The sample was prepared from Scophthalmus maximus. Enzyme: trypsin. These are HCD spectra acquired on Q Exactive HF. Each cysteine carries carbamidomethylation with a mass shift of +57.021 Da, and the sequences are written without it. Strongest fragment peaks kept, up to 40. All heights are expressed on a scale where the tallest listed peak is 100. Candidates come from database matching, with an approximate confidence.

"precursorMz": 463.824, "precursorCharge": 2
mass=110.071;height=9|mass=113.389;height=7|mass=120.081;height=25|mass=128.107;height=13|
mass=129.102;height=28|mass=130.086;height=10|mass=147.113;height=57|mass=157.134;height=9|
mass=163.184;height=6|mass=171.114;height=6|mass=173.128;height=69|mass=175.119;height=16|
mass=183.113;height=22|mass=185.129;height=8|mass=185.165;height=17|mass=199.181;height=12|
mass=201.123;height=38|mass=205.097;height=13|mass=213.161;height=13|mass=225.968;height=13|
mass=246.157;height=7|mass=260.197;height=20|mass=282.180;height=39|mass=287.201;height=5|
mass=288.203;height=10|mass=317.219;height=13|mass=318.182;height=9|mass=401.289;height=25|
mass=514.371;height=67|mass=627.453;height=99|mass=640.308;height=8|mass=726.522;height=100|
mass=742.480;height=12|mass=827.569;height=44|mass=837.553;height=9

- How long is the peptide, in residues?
  8 residues in total.

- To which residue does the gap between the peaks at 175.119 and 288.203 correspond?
  It works out to 113.084, which fits leucine or isoleucine (L/I) (residue mass 113.084).

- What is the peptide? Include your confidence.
  VTVLLLLR, 0.99

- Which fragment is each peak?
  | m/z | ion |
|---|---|
| 726.522 | y6 |
| 627.453 | y5 |
| 173.128 | a2 |
| 514.371 | y4 |
| 827.569 | y7 |
| 282.180 | b3-H2O |
| 201.123 | b2 |
| 401.289 | y3 |
| 183.113 | b2-H2O |
| 185.165 | internal VL-CO |
| 175.119 | y1 |
| 213.161 | internal VL |
| 288.203 | y2 |